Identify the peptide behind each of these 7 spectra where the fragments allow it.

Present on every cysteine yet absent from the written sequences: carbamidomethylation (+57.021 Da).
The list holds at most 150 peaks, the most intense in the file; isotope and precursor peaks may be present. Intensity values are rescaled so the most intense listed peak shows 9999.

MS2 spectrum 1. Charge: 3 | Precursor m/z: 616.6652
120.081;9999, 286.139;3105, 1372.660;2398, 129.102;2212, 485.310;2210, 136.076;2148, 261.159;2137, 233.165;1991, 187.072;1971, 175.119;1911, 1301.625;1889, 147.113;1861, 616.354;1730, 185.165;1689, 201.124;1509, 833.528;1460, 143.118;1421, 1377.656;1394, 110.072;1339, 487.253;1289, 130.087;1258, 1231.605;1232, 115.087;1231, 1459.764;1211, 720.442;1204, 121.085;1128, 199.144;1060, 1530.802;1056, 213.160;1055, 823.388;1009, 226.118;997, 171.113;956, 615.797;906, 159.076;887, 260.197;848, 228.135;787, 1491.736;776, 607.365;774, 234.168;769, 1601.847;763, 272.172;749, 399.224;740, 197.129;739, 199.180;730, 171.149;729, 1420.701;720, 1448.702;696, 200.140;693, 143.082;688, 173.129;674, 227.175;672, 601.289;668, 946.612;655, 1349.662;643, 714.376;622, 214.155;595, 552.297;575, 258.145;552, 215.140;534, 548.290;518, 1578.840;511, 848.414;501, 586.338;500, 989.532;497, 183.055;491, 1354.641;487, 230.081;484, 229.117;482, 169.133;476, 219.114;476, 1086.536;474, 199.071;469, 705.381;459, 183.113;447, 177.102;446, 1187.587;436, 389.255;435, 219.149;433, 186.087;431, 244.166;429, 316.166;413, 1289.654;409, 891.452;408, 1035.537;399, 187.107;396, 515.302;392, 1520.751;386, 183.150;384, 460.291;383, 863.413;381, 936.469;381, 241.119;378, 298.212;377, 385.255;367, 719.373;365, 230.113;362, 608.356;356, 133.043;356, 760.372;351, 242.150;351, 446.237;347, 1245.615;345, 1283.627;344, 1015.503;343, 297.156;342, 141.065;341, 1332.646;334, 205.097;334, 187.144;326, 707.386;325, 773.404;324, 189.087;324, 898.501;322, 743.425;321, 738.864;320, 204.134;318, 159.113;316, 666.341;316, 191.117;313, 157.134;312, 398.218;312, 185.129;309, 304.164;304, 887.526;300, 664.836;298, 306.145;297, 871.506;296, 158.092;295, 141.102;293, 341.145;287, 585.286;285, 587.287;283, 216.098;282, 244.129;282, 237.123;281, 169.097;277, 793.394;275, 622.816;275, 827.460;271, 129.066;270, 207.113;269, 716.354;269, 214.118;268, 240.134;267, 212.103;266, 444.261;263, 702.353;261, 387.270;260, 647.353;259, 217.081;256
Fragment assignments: nothing assigned
ID: none found

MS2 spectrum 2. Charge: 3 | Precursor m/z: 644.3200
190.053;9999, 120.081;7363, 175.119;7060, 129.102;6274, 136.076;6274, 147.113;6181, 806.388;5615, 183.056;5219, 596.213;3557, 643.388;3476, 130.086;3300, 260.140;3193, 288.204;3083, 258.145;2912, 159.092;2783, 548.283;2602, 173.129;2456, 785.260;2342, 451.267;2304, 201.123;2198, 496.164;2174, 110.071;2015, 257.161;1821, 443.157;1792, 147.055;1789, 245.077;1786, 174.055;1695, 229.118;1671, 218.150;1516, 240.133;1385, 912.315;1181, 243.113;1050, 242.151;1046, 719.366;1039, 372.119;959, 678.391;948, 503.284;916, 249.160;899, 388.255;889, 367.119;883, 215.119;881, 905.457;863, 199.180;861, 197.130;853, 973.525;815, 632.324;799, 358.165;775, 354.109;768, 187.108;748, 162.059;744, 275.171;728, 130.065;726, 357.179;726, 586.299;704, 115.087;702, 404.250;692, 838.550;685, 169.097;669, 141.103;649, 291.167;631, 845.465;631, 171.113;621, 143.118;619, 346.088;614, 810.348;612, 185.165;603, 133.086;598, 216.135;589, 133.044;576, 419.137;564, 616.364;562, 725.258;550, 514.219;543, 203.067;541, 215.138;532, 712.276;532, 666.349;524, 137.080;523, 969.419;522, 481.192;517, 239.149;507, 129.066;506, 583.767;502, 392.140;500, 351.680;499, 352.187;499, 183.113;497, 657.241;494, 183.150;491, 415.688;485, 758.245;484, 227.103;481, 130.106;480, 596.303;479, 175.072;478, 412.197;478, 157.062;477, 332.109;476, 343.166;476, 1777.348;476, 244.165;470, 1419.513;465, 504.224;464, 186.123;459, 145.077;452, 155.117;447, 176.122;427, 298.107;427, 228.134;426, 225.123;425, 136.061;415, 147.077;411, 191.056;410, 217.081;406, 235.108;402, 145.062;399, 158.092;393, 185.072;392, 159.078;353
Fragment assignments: nothing assigned
ID: unassigned

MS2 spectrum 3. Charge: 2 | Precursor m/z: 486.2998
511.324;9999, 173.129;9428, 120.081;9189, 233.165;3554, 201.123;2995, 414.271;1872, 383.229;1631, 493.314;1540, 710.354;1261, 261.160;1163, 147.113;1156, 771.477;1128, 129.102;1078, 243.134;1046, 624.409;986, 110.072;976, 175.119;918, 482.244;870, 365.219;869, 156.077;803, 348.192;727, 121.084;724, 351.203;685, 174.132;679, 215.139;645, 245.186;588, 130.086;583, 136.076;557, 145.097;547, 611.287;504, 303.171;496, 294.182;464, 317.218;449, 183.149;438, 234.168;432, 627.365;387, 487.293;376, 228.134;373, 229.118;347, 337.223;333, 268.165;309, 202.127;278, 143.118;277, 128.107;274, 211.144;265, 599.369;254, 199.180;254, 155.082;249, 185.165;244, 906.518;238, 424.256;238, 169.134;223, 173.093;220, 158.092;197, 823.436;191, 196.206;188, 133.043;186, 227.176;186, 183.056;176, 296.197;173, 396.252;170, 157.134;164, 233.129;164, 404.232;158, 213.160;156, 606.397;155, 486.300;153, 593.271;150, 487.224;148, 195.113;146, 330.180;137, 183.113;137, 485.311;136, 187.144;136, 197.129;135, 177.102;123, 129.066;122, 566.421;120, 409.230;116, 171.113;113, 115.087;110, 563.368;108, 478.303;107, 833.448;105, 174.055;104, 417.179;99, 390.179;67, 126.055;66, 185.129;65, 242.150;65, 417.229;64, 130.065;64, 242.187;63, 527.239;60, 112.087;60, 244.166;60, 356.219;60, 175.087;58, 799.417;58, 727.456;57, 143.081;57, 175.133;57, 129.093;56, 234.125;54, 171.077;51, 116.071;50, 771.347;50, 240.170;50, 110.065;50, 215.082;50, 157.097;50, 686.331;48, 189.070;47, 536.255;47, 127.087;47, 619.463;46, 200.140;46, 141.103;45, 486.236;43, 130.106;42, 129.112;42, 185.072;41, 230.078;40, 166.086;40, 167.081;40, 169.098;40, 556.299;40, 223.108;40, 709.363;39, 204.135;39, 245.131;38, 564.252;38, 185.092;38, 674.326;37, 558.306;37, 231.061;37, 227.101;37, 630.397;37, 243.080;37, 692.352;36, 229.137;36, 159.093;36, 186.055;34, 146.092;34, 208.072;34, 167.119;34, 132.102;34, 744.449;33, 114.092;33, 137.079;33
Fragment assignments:
ion	m/z
imm. F	120.081
imm. F+i	121.084
int. PG-CO	127.087
y1-H2O	129.102
y1-NH3	130.086
int. GL-CO	143.118
y1	147.113
int. PG	155.082
int. PP-CO	167.119
int. GL	171.113
a2	173.129
a2+i	174.132
a2+2i	175.133
b2-H2O	183.113
int. LP-CO	183.149
int. PP	195.113
b2	201.123
b2+i	202.127
int. LP	211.144
int. LF-CO	233.165
int. LF-CO+i	234.168
y2-H2O	242.187
int. LF	261.160
int. PGL	268.165
y3	317.218
b3-H2O	330.180
b3	348.192
int. LPPG	365.219
y4	414.271
p(2+)	486.300
y5	511.324
y6	624.409
y7	771.477
ID: SLFLPPGLK
Match probability: 0.95
Other candidates: n/a
Residues whose order the peaks leave open: S1-L2, G7-L8

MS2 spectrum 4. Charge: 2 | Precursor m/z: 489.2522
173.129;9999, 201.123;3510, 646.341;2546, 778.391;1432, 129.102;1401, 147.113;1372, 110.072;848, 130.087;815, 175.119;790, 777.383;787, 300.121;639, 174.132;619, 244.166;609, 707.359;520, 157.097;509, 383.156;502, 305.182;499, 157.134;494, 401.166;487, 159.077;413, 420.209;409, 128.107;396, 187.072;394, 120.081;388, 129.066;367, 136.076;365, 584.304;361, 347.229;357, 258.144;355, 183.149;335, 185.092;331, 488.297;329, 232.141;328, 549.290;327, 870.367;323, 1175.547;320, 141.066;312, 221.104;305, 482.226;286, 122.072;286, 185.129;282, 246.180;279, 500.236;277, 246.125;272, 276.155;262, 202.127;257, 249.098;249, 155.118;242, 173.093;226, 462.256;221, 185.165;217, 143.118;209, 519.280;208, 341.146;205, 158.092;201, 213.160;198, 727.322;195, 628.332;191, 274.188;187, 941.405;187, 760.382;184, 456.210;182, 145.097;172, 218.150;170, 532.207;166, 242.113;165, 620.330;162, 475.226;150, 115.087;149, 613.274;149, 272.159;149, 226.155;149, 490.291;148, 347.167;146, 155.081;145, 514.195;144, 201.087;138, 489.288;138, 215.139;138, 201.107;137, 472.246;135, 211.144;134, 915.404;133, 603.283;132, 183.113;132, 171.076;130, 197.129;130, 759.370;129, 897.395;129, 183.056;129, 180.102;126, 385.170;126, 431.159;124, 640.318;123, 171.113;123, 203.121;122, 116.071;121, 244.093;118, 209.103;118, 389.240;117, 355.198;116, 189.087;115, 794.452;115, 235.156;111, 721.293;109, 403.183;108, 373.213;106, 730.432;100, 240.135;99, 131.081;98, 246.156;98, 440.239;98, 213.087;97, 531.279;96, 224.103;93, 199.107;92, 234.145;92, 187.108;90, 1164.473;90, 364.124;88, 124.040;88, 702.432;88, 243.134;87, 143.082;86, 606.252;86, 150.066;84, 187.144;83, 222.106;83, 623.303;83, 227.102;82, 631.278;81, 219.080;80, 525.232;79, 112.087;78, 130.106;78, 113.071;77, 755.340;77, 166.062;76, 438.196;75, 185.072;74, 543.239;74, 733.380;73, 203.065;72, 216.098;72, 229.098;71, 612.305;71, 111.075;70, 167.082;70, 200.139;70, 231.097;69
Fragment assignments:
ion	m/z
y1-H2O	129.102
y1-NH3	130.087
y1-H2O+i	130.106
y1	147.113
int. PS-CO	157.097
int. PS-H2O	167.082
a2	173.129
a2+i	174.132
b2-H2O	183.113
int. PS	185.092
b2	201.123
b2+i	202.127
int. SD	203.065
y2	246.180
int. PSD	300.121
y3	347.229
int. PSDT	401.166
int. SDTV	403.183
int. MPSD	431.159
y4	462.256
int. PSDTV	500.236
y5-H2O	531.279
y5	549.290
a6	603.283
y6-H2O	628.332
b6	631.278
y6	646.341
y7-H2O	759.370
y7	777.383
ID: TVMPSDTVK
Match probability: 0.99
Other candidates: n/a
Residues whose order the peaks leave open: T1-V2

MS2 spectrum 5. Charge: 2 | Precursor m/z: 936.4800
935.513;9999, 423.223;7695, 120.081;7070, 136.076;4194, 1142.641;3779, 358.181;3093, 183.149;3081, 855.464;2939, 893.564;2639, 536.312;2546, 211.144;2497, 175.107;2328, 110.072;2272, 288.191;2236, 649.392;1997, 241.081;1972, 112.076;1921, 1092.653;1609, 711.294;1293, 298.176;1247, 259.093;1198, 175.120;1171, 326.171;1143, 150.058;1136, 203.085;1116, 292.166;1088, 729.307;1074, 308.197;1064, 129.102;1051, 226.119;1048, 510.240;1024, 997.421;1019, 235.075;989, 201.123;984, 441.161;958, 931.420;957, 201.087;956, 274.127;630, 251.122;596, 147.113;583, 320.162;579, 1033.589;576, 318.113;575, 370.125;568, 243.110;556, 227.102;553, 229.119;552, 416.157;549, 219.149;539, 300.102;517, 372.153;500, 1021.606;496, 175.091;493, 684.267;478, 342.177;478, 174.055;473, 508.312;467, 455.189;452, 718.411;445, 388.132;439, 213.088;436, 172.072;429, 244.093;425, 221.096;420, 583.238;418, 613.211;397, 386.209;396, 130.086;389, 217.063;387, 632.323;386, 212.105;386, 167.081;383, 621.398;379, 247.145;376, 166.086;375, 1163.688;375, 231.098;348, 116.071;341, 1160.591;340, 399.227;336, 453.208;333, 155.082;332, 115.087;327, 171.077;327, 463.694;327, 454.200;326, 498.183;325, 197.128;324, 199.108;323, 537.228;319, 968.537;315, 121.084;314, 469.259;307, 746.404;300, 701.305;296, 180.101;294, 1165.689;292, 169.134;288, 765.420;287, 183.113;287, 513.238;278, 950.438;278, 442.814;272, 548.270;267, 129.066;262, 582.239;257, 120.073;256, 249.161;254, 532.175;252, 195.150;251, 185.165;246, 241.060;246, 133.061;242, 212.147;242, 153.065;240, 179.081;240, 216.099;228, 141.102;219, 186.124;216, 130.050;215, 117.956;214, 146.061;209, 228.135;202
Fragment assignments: nothing assigned
ID: unidentified

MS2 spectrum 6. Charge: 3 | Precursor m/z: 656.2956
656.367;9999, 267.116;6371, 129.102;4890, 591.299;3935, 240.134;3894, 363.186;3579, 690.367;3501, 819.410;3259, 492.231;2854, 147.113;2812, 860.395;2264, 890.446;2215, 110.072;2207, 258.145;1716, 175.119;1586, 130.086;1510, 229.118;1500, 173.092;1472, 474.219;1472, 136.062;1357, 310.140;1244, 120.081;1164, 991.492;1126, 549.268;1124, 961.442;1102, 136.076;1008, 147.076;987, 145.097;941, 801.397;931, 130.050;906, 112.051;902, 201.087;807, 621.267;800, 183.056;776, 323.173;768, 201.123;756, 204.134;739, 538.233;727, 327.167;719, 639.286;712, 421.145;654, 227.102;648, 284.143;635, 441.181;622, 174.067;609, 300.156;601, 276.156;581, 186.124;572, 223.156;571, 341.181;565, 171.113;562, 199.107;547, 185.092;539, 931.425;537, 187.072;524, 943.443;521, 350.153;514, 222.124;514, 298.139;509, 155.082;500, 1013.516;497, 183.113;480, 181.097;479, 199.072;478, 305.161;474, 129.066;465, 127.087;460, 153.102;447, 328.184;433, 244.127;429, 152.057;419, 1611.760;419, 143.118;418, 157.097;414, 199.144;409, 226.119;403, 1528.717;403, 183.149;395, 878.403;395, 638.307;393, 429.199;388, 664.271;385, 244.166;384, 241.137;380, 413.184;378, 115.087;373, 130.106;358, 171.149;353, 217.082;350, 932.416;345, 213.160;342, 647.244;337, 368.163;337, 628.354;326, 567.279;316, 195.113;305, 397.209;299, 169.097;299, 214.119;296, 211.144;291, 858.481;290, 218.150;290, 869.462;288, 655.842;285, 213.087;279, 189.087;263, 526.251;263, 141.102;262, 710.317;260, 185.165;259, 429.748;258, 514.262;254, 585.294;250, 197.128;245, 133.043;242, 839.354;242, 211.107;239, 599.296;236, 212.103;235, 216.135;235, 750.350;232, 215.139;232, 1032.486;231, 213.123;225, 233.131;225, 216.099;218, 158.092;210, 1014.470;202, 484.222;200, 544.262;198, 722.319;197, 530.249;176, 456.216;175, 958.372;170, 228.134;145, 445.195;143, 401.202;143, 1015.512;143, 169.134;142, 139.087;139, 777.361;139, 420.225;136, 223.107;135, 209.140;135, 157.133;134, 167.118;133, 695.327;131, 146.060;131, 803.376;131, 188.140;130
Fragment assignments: nothing assigned
ID: no confident match

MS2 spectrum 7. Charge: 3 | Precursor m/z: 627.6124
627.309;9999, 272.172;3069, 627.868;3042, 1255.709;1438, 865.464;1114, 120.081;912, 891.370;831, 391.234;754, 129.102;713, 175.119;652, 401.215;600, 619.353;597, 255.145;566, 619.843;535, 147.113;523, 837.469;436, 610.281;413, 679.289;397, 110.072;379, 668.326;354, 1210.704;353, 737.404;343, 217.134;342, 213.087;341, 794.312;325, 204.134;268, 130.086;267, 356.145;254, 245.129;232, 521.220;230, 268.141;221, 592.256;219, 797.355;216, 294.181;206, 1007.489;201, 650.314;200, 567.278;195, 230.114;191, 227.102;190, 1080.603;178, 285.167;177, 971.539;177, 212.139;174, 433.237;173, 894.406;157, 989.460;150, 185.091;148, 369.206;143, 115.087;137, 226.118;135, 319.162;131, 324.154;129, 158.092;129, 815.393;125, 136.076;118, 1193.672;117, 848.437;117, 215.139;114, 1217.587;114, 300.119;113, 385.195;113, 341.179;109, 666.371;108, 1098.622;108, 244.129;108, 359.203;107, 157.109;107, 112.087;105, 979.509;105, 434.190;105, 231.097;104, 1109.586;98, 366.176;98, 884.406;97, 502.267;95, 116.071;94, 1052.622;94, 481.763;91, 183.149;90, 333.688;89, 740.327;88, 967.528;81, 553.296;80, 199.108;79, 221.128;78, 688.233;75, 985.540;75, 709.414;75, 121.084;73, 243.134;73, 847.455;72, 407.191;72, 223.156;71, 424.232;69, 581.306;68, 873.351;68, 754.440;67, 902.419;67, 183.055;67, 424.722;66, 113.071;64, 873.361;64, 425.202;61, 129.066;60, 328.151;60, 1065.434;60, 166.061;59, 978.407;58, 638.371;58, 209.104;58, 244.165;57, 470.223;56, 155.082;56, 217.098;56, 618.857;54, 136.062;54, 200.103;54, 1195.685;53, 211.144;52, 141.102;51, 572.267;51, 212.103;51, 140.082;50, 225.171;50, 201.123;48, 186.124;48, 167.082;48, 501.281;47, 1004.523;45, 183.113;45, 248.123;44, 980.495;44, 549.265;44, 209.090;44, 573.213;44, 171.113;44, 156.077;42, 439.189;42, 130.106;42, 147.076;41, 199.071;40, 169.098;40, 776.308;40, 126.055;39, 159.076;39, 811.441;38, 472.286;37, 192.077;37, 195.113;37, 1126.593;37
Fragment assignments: nothing assigned
ID: unidentified

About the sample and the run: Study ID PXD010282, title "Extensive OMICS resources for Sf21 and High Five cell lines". Species in the dataset: Spodoptera frugiperda and Trichoplusia ni. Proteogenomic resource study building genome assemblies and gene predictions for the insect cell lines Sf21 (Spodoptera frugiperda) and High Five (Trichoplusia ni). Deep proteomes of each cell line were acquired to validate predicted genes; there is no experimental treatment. Proteins were digested with trypsin. The peak lists were processed by MaxQuant, which moves fragments of known charge to their 1+ m/z.